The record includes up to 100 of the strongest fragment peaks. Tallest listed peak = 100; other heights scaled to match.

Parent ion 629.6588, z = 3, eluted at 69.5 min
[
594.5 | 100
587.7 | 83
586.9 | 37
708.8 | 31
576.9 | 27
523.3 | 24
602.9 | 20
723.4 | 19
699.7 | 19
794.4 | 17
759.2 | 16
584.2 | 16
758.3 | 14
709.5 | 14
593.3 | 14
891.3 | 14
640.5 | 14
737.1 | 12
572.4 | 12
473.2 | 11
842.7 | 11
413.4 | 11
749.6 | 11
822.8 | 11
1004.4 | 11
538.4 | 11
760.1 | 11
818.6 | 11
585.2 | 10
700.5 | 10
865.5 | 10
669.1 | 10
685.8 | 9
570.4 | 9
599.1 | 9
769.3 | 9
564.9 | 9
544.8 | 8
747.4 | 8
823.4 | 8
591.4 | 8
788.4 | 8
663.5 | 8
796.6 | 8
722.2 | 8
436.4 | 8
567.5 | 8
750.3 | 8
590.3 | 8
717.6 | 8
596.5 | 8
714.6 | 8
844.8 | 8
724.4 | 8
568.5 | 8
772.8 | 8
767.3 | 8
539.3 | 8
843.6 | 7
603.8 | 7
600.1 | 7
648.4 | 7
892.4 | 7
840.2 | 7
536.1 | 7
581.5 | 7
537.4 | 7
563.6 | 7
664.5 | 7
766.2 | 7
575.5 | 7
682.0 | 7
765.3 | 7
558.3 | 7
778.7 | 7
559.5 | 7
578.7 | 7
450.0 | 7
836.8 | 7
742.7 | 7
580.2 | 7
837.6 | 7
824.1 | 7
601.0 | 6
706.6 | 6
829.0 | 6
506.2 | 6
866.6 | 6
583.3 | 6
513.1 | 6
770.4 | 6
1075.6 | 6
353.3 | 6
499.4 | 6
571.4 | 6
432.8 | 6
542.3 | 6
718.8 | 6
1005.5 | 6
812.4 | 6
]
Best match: ELEVHTEALAAEASK[Label:13C(6)15N(2)]DR[Label:13C(6)15N(4)] (0.99)
PTMs: a heavy SILAC label on K15 and a heavy SILAC label on R17 | Calculated monoisotopic mass: 1885.9500 Da | Bond coverage: 10 of 16 | Protein: Serine/threonine-protein kinase MRCK alpha (CDC42BPA, Q5VT25) | Precursor neutral mass: 1885.955 Da | Residues the ladder does not order: L2-V4, E7-L9, K15-R17
What each peak is: 436.4: y3 | 523.3: y4 | 594.5: y5 | 723.4: y6 | 794.4: y7 | 865.5: y8 | 640.5: y12²⁺ | 708.8: y13²⁺ | 473.2: y13³⁺ | 586.9: y16³⁺ | 709.5: b6 | 590.3: b5-H2O or y11²⁺ | 724.4: y6+i | 866.6: y8+i

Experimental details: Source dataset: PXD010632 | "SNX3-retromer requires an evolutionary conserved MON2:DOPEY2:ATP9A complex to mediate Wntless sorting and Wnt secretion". This one is from Homo sapiens. The sample: strain: RPE-1; material: cell lysate; extract: GFP nanotrap immunoprecipitation; silac channels: GFP (light), GFP-SNX3 (medium), GFP-SNX12 (heavy). Cleaved with trypsin. Mass spectrometer LTQ Orbitrap Velos, fragmentation CID. MS2 resolution: low (0.5 m/z tolerance).